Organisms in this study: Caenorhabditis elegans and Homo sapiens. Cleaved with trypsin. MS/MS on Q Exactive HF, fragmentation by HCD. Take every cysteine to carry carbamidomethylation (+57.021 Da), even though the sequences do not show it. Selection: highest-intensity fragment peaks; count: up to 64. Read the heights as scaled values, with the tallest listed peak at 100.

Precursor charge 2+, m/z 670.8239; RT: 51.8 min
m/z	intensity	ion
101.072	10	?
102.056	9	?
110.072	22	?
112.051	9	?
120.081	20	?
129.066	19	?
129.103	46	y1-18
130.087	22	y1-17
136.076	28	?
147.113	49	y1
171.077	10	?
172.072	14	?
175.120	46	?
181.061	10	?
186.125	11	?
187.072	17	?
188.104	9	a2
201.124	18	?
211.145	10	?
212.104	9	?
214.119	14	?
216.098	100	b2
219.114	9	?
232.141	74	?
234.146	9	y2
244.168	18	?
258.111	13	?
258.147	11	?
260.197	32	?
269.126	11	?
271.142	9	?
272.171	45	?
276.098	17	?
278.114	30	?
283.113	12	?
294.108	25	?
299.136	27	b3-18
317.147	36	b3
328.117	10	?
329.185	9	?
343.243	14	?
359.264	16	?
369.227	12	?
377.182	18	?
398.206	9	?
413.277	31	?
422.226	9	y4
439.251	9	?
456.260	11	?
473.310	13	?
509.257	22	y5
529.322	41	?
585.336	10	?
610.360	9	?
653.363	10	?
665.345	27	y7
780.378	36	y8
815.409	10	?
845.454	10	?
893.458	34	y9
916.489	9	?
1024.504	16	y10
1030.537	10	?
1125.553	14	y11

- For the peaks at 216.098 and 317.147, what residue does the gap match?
  The difference is 101.049, which corresponds to threonine (T), residue mass 101.048.

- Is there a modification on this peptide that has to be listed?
  No, there is none to report.

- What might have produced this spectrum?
  TNTMIDGVSSTSK
Assignment confidence: confident
Other contenders: none

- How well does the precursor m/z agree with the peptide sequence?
  Referenced to the computed m/z of 670.8217, the error is +3.2 ppm.

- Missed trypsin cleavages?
  No site was missed.

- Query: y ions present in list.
  y1, y2, y4, y5, y7, y8, y9, y10 and y11.

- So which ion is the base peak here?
  At m/z 216.098: b2, corresponding to the first 2 residues (TN), charge 1+.